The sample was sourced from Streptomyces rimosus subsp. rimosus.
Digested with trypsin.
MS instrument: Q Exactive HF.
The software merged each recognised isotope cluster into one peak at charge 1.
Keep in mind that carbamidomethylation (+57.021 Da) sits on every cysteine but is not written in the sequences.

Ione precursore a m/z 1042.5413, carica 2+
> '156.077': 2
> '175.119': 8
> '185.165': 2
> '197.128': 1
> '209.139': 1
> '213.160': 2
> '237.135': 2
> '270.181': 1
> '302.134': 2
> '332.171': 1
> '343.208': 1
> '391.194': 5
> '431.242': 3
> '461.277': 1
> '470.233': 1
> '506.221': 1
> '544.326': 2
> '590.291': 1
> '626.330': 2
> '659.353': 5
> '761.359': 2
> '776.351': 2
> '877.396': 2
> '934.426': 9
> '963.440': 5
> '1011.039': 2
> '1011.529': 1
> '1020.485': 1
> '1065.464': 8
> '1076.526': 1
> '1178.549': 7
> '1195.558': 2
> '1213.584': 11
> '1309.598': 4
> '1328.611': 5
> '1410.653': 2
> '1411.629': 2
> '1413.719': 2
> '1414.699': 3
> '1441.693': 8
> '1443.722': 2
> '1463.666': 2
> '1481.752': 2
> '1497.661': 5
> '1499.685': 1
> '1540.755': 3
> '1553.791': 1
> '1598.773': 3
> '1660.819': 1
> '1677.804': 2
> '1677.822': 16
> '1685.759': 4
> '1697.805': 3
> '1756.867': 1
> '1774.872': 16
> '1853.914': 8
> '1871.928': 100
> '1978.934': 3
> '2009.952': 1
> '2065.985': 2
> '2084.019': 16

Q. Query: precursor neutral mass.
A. It is 2083.068 Da, since (m/z − 1.00728) × 2 gives that value.

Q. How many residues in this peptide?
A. The peptide is 18 residues long.

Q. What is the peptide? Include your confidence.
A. IVPPHVLDHLSQLEDTDR (confident, 99%)

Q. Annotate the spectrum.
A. 175.119 y1, 391.194 y3, 506.221 y4, 963.440 y8, 1076.526 y9, 1213.584 y10, 1328.611 y11, 1441.693 y12, 1540.755 y13, 1677.822 y14, 1774.872 y15, 1871.928 y16, 213.160 b2, 544.326 b5, 1756.867 y15-H2O, 1853.914 y16-H2O, 185.165 a2, 197.128 int VP, 209.139 int HV-CO, 237.135 int HV, 332.171 int PPH, 431.242 int VPPH, 659.353 int PPHVLD